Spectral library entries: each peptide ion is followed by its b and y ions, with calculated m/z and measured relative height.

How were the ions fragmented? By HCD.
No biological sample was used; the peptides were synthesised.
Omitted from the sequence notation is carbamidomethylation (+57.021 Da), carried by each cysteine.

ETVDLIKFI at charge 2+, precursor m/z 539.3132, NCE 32
132.102		24 (y1)
231.098		29 (b2)
279.170		46 (y2)
317.220		1 (y5(2+))
330.166		1 (b3)
407.265		100 (y3)
445.193		9 (b4)
520.349		30 (y4)
558.277		9 (b5)
633.433		18 (y5)
671.361		4 (b6)
748.460		47 (y6)
799.456		1 (b7)
847.529		16 (y7)
946.524		5 (b8)
948.576		2 (y8)

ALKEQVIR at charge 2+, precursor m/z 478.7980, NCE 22
175.119		9 (y1)
185.128		11 (b2)
288.203		4 (y2)
313.223		4 (b3)
386.737		100 (y6(2+))
442.266		7 (b4)
443.279		21 (y7(2+))
515.330		16 (y4)
570.325		2 (b5)
644.373		49 (y5)
669.393		3 (b6)
772.468		34 (y6)
782.477		6 (b7)

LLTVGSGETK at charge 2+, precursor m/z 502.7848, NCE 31
147.113		18 (y1)
227.175		43 (b2)
248.160		6 (y2)
328.223		9 (b3)
389.701		6 (y8(2+))
521.257		5 (y5)
578.278		54 (y6)
677.346		29 (y7)
778.394		100 (y8)
891.478		7 (y9)

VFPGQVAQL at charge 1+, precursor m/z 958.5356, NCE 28
247.144		3 (b2)
260.160		2 (y2)
331.198		1 (y3)
430.266		1 (y4)
529.277		9 (b5)
558.325		1 (y5)
628.345		13 (b6)
699.382		9 (b7)
712.399		100 (y7)
827.441		7 (b8)
859.467		5 (y8)